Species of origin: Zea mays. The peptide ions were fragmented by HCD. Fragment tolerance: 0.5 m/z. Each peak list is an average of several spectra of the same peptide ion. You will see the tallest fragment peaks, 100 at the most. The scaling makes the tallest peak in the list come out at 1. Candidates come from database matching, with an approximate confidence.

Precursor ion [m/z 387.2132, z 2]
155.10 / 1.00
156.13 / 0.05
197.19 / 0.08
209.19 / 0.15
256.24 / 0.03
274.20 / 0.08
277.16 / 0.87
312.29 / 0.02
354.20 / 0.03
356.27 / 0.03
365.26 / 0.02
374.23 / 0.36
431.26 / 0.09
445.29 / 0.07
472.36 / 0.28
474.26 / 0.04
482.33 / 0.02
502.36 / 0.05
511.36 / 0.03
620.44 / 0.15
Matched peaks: 472.36 [y4] | 155.10 [b2 +GP] | 431.26 [b4 +FE] | 274.20 [a3] | 502.36 [a5]
Peptide call: GPFEVPK [0.90]
Modified residues: none
Chemical formula: C37H56N8O10
Theoretical neutral mass: 772.4119 Da
Explained intensity: 43%
Bond coverage: 3 of 6